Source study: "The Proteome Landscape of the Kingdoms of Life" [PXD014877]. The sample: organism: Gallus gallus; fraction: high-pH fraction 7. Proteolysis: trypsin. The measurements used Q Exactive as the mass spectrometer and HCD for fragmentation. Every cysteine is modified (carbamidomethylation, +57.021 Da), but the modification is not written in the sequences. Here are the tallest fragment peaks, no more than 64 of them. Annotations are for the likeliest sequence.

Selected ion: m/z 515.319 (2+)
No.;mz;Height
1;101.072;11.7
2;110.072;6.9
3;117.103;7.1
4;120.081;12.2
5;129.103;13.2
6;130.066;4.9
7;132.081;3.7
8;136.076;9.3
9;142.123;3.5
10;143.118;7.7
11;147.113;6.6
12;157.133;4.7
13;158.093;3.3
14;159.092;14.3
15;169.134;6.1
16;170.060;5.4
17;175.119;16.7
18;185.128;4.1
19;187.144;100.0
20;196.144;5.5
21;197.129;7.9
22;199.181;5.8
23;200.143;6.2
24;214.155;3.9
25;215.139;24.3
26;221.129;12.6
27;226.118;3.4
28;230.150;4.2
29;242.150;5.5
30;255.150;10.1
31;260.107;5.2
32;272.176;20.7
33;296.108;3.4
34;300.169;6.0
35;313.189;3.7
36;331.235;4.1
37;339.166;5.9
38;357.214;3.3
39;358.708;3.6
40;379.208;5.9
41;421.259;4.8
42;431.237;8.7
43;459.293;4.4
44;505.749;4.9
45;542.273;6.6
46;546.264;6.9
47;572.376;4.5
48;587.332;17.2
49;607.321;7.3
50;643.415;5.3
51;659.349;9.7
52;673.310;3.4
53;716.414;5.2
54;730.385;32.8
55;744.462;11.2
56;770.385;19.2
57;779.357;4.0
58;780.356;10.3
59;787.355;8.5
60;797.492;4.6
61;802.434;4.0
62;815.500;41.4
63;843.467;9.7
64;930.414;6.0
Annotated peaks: immonium Q (101.072), y1-H2O (129.103), y1 (147.113), a2 (187.144), b2-H2O (197.129), b2 (215.139), int(AIQ) (313.189), y3 (331.235), int(IATA) (357.214), y4 (459.293), y5 (572.376), y6 (643.415), y7 (744.462), y8-H2O (797.492), y8 (815.500)
Top hit: TIATAIQLAK, firm
Modified residues: none
Monoisotopic mass: 1028.6230 Da
Matched intensity: 39%
Cleavages seen: 7 of 9